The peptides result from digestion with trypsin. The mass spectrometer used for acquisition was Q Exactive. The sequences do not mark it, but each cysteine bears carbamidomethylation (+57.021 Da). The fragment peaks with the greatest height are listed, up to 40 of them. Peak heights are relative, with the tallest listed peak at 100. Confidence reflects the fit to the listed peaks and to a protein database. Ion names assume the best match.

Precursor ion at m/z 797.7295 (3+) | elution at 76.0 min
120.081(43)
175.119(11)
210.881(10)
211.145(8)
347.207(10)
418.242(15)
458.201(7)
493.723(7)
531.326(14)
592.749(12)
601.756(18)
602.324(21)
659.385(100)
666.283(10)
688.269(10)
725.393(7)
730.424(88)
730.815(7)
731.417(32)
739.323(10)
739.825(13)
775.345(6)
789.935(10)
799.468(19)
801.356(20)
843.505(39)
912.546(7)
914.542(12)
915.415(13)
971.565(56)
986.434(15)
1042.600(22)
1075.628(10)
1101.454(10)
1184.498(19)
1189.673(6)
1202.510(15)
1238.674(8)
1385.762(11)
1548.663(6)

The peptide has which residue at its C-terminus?
Residue: arginine (R).

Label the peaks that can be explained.
y1 175.119 | y3 347.207 | y4 418.242 | y5 531.326 | y7 659.385 | y8 730.424 | y9 843.505 | y10 914.542 | y11 971.565 | y12 1042.600 | y13 1189.673 | b6 688.269 | b7 801.356 | b8^2 458.201 | b9 986.434 | b9^2 493.723 | b10 1101.454 | b11 1202.510 | b11^2 601.756 | b14^2 739.323 | b15 1548.663 | b11-H2O 1184.498 | b11-H2O^2 592.749 | b12-H2O^2 666.283 | b14-NH3^2 730.815 | Imm-F 120.081 | b14^2 13C 739.825

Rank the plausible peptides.
* DGHTYNINADTFAGAIAGALAATR (0.99)